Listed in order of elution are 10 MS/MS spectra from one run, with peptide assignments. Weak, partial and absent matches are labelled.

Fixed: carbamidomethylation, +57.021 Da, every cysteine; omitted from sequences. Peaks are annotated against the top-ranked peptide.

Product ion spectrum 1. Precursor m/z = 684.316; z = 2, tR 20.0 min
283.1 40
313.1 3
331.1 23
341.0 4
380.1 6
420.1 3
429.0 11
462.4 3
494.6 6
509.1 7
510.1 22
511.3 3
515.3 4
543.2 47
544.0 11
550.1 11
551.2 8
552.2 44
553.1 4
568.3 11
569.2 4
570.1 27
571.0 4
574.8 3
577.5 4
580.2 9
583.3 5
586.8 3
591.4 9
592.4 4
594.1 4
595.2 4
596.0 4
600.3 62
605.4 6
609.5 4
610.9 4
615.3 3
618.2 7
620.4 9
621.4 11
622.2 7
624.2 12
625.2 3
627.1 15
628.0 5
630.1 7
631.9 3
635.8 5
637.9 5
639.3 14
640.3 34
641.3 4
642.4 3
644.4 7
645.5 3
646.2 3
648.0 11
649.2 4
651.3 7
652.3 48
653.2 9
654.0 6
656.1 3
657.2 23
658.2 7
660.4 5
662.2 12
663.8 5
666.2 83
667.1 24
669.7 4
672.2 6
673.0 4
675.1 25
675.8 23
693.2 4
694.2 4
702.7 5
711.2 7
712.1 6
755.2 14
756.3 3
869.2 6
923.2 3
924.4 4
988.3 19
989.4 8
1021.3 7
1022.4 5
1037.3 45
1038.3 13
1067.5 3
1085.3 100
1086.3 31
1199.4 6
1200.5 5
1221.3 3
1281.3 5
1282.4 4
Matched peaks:
1085.3	y10+
600.3	y11++
543.2	y10++
1037.3	b10+
283.1	b3+
1086.3	y10+ isotope
675.1	precursor-H2O++
657.2	y6+
331.1	y3+
988.3	y9+
639.3	y6-H2O+
1038.3	b10+ isotope
429.0	y4-NH3+
989.4	y9+ isotope
711.2	b7+
658.2	y6+ isotope
1199.4	y11+
494.6	y9++
380.1	b4+
1200.5	y11+ isotope
693.2	b7-H2O+
1221.3	b12+
313.1	y3-H2O+
Possible peptides:
* PANPPSM(+15.99)PNDPSK: moderate
* PANPP(+15.99)SMPNDPSK: very low
Positional isomers that this scan does not fully resolve.
Protein match: Glucose-1-phosphate adenylyltransferase (glgC, P0A6V3) | Precursor neutral mass: 1366.617 Da

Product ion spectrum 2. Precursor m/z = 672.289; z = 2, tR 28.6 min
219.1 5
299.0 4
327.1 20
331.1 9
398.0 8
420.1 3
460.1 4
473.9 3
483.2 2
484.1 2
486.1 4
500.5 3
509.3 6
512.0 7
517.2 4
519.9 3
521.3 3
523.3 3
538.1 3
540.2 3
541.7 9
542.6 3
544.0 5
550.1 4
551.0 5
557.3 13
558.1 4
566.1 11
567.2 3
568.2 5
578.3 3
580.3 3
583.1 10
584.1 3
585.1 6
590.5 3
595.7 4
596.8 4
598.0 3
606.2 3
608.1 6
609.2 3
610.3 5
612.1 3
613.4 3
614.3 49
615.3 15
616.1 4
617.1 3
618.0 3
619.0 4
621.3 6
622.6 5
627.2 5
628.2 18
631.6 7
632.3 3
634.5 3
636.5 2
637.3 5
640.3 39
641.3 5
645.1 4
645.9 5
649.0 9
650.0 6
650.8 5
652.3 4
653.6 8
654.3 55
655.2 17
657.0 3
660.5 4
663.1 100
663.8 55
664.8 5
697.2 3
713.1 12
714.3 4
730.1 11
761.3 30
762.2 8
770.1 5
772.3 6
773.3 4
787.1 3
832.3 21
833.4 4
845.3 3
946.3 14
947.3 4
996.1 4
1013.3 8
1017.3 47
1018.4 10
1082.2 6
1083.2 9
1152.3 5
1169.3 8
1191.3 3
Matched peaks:
663.1	precursor-H2O++
614.3	y6+
1017.3	y10+
761.3	y7+
832.3	y8+
327.1	b2+
615.3	y6+ isotope
946.3	y9+
557.3	y5+
713.1	b6-NH3+
730.1	b6+
566.1	b5-NH3+
1018.4	y10+ isotope
583.1	b5+
331.1	y3+
398.0	b3+
1013.3	b9+
762.2	y7+ isotope
1169.3	b11+
512.0	b4+
770.1	b7-NH3+
714.3	b6-NH3+ isotope
299.0	a2+
460.1	y4+
558.1	y5+ isotope
947.3	y9+ isotope
833.4	y8+ isotope
787.1	b7+
567.2	b5-NH3+ isotope
540.2	y5-NH3+
584.1	b5+ isotope
Possible peptides:
* YM(+31.99)ANAM(+15.99)GPEGVR: high
Protein match: Enoyl-[acyl-carrier-protein] reductase [NADH] FabI (fabI, P0AEK5) | Precursor neutral mass: 1342.563 Da

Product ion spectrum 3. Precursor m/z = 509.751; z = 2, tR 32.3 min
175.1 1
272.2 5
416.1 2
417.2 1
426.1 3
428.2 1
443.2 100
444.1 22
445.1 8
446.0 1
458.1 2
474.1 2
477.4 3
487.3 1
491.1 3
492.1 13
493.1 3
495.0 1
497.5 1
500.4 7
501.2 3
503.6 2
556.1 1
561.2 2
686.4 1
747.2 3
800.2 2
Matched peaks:
272.2	y2+
747.2	b7+
800.2	y7+
175.1	y1+
Possible peptides:
* FADEQGVPR: high
Protein match: HTH-type transcriptional regulatory protein TyrR (tyrR, P07604) | Precursor neutral mass: 1017.487 Da

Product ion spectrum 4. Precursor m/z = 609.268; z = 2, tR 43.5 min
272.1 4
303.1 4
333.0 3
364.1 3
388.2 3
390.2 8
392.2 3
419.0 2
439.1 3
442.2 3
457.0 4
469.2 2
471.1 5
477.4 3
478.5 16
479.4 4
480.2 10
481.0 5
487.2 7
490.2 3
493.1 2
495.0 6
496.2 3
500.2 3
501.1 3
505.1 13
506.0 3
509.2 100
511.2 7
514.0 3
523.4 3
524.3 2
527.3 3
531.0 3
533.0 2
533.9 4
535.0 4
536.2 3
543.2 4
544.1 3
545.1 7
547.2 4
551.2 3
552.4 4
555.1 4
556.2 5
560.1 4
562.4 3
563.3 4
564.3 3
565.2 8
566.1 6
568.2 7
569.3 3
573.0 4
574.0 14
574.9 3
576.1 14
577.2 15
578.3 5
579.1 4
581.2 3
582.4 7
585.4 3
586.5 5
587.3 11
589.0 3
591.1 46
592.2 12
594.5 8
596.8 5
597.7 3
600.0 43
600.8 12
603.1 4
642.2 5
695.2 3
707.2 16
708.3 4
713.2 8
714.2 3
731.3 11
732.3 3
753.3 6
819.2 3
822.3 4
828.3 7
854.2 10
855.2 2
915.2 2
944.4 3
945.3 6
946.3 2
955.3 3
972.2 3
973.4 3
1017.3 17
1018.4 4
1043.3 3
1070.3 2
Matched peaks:
509.2	y9++
600.0	precursor-H2O++
1017.3	y9+
707.2	y7+
576.1	y6+
505.1	y5+
854.2	y8+
390.2	y4+
713.2	b6+
511.2	b4+
828.3	b7+
642.2	b5+
708.3	y7+ isotope
1018.4	y9+ isotope
303.1	y3+
506.0	y5+ isotope
714.2	b6+ isotope
695.2	b6-H2O+
1043.3	b10+
972.2	b9+
364.1	b3+
855.2	y8+ isotope
493.1	b4-H2O+
Possible peptides:
* SIYM(+15.99)MADSGAR: very high
Protein match: DNA-directed RNA polymerase subunit beta' (rpoC, P0A8T8) | Precursor neutral mass: 1216.521 Da

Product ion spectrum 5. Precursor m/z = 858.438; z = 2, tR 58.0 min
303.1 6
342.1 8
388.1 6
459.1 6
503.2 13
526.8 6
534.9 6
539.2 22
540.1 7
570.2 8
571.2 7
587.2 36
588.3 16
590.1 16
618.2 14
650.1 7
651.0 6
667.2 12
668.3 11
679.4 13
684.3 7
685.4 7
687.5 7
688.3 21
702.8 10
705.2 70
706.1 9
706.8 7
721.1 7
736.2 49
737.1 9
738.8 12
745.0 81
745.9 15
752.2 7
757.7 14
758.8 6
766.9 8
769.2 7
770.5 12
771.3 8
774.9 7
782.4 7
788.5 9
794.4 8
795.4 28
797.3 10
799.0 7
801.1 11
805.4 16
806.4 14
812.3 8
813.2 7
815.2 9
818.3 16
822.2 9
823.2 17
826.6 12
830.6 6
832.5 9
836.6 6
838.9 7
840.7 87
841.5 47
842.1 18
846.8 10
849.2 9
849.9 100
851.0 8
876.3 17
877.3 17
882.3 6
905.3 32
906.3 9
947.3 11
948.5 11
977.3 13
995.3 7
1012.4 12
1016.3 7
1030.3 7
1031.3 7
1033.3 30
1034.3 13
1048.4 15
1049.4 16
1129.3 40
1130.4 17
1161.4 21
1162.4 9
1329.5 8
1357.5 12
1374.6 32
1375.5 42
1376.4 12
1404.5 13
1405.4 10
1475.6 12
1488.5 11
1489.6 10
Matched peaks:
745.0	y13++
1129.3	b10+
587.2	y5+
1374.6	y12+
1130.4	b10+ isotope
876.3	y7+
805.4	y6+
588.3	y5+ isotope
1048.4	y9+
1357.5	y12-NH3+
1488.5	y13+
947.3	y8+
668.3	b6+
1489.6	y13+ isotope
570.2	y5-NH3+
812.3	a8+
342.1	b3+
540.1	b5+
650.1	b6-H2O+
1031.3	y9-NH3+
769.2	b7+
752.2	b7-NH3+
1030.3	y9-H2O+
388.1	y3+
459.1	y4+
Possible peptides:
* NINPTQTAAW(+31.99)QALQK: high
Protein match: Glucose-6-phosphate isomerase (pgi, P0A6T2) | Precursor neutral mass: 1714.861 Da

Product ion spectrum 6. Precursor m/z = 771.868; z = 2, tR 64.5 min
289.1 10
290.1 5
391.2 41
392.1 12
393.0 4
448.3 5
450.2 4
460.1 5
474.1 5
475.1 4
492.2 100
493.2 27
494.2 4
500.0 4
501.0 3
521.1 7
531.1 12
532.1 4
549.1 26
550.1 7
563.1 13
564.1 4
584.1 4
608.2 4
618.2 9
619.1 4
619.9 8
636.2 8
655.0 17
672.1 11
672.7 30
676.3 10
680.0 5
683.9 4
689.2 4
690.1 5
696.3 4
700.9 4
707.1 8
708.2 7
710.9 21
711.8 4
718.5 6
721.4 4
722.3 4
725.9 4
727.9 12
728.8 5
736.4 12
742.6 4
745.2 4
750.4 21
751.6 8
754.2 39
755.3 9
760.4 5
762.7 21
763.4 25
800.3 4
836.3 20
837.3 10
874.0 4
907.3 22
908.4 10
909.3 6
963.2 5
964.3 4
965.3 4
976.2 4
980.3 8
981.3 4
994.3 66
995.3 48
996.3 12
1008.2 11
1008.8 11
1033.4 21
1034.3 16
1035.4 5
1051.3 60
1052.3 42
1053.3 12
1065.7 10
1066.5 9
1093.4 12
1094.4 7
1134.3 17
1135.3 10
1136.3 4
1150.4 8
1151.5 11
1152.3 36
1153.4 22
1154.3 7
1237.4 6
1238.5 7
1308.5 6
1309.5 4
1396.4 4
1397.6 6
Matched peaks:
492.2	y4+
994.3	y9+
1051.3	b11+
995.3	y9+ isotope
1052.3	b11+ isotope
391.2	y3+
1152.3	b12+
493.2	y4+ isotope
549.1	b6+
907.3	y8+
1153.4	b12+ isotope
762.7	precursor-H2O++
1033.4	b11-H2O+
836.3	y7+
655.0	y13++
1134.3	b12-H2O+
1034.3	b11-H2O+ isotope
563.1	y5+
736.4	y14++
531.1	b6-H2O+
392.1	y3+ isotope
1093.4	y10+
1135.3	b12-H2O+ isotope
908.4	y8+ isotope
837.3	y7+ isotope
676.3	y6+
618.2	b7-H2O+
980.3	b10+
636.2	b7+
1150.4	y11+
550.1	b6+ isotope
521.1	a6+
1094.4	y10+ isotope
1308.5	y13+
474.1	y4-H2O+
619.1	b7-H2O+ isotope
450.2	b5+
1309.5	y13+ isotope
1396.4	b14+
689.2	b8-H2O+
564.1	y5+ isotope
981.3	b10+ isotope
608.2	a7+
393.0	b4+
Possible peptides:
* AM(+31.99)ASGVSACLATPFK: high
Protein match: 3-oxoacyl-[acyl-carrier-protein] synthase 1 (fabB, P0A953) | Precursor neutral mass: 1541.721 Da

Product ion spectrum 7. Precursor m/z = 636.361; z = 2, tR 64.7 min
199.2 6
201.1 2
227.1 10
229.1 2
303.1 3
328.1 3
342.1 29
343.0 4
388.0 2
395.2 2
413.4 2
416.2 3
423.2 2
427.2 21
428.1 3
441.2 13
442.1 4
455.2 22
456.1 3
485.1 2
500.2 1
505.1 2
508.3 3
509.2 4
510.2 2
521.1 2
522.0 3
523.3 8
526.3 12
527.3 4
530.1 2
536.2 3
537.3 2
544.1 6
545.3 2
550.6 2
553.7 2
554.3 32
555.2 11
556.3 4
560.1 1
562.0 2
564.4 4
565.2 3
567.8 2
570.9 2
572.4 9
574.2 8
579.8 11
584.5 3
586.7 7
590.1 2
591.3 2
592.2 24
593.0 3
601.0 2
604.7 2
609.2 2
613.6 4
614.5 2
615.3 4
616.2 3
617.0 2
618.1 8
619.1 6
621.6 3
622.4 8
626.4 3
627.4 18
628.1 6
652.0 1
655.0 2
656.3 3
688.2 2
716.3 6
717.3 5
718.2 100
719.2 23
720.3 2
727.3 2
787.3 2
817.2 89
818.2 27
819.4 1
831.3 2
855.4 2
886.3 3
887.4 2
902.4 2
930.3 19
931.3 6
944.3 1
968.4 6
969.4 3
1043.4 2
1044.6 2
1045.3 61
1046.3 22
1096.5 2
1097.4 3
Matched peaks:
526.3	y4-H2O+
716.3	y6+
615.3	y5+
303.1	y2+
656.3	b7+
416.2	y3+
Possible peptides:
* AALEGLTAQLQR at M+1: high
Protein match: L-fuculokinase (fucK, Q8X6R3) | Precursor neutral mass: 1270.707 Da (M+1 peak)

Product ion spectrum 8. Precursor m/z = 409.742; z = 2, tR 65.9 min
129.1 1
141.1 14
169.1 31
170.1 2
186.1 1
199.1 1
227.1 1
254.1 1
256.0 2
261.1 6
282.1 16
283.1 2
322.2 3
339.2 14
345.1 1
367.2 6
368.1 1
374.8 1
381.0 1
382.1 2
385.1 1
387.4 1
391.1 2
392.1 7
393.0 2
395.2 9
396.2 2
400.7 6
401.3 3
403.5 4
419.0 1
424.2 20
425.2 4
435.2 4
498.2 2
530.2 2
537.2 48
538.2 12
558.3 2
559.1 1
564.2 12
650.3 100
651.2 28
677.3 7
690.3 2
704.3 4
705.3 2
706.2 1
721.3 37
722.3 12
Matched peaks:
650.3	y6+
537.2	y5+
721.3	y7+
169.1	b2+
651.2	y6+ isotope
424.2	y4+
282.1	b3+
141.1	a2+
722.3	y7+ isotope
538.2	y5+ isotope
395.2	b4+
367.2	a4+
261.1	y3+
400.7	precursor-H2O++
425.2	y4+ isotope
704.3	y7-NH3+
558.3	b5+
705.3	y7-NH3+ isotope
396.2	b4+ isotope
Possible peptides:
* PAIIYGGK: very high
Protein match: Large ribosomal subunit protein bL25 (rplY, Q8XE69) | Precursor neutral mass: 817.469 Da

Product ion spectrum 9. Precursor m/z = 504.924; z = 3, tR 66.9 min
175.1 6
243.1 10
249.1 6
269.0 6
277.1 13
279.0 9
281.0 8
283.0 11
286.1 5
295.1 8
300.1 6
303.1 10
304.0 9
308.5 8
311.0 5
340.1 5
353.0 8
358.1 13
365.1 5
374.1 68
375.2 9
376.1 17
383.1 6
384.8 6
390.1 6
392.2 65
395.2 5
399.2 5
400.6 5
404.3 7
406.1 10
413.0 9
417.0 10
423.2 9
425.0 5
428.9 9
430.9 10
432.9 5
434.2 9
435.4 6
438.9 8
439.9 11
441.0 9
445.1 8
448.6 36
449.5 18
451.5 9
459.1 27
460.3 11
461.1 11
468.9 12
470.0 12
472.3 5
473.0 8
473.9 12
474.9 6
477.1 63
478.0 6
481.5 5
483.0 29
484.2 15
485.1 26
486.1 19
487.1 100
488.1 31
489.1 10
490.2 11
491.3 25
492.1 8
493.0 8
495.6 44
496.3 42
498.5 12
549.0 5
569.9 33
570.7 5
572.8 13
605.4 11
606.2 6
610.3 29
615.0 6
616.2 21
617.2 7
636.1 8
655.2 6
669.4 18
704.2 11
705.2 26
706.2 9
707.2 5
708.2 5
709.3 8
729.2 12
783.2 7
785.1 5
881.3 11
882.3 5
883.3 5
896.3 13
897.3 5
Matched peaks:
374.1	y3+
392.2	b7++
496.3	b9-H2O++
448.6	b8++
569.9	b10++
485.1	y4-H2O+
616.2	y5+
669.4	b12++
896.3	b8+
729.2	y6+
605.4	b11++
283.0	b5++
303.1	y2+
375.2	y3+ isotope
438.9	y7++
636.1	b6+
783.2	b7+
617.2	y5+ isotope
175.1	y1+
897.3	b8+ isotope
Possible peptides:
* KDSSFAM(+15.99)LLEAQR at M+1: very high
Protein match: Glutathione synthetase (gshB, P58578) | Precursor neutral mass: 1511.750 Da (M+1 peak)

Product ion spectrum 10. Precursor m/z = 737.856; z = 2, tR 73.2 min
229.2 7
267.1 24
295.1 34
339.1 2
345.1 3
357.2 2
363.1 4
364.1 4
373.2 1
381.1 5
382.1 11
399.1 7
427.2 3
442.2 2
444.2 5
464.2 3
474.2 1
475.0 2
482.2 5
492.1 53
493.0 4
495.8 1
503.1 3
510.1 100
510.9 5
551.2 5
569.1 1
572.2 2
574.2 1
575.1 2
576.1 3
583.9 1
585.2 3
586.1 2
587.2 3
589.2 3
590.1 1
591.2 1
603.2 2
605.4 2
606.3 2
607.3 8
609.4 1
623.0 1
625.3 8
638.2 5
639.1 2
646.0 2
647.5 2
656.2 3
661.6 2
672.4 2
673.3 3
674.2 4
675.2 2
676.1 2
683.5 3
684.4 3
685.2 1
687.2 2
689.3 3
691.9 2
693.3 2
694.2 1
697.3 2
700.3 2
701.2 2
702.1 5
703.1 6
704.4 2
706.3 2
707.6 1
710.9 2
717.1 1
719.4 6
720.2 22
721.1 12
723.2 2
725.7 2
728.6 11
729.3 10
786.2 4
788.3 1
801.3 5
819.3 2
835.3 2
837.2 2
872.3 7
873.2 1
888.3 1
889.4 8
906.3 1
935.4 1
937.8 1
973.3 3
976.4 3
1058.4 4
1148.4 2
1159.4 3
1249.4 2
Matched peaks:
728.6	precursor-H2O++
872.3	y8+
399.1	b4-H2O+
638.2	y6+
801.3	y7+
551.2	y5+
1058.4	y9+
674.2	b6+
1159.4	y10+
656.2	b6-H2O+
585.2	b5-H2O+
639.1	y6+ isotope
873.2	y8+ isotope
Possible peptides:
* IAMTWAYSPSYGK: high
Precursor neutral mass: 1473.697 Da

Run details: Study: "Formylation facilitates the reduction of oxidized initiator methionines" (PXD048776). Species: Escherichia coli. The peptides come from proteins digested with trypsin. Peptides were fragmented with CID. Expect fragment mass errors of up to 0.5 m/z.